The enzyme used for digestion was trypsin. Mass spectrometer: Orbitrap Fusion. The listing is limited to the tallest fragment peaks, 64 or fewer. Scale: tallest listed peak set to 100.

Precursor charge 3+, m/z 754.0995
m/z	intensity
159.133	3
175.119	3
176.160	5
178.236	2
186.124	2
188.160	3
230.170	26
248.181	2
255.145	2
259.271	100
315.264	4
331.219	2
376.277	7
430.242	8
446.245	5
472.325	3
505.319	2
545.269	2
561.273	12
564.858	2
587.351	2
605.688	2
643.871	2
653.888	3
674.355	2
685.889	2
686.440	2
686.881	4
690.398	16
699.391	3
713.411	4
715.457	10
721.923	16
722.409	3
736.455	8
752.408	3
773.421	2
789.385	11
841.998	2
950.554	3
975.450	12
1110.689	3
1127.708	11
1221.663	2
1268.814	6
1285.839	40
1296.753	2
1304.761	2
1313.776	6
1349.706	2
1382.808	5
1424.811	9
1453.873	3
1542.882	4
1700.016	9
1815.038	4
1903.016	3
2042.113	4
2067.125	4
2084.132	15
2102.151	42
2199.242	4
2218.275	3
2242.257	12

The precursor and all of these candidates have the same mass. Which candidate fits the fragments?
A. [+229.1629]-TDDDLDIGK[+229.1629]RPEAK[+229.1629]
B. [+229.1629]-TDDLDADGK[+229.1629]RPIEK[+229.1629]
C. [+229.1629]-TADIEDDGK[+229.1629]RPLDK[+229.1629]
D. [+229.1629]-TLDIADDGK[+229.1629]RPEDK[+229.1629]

B, that is, [+229.1629]-TDDLDADGK[+229.1629]RPIEK[+229.1629]. b and y ions that find a matching peak: 8 for A, 14 for B, 2 for C and 2 for D.

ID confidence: near certain, 99%
Fragment assignments: 1285.839 y7 | 230.170 intact tag | 975.450 b7 | 561.273 b3 | 789.385 b5 | 715.457 y4 | 1700.016 y11 | 736.455 y9++ | 376.277 y1 | 1268.814 y7-NH3 | 446.245 b2 | 1815.038 y12 | 773.421 b10++ | 331.219 b1 | 605.688 y12+++ | 505.319 y2 | 841.998 y11-NH3++ | 674.355 b4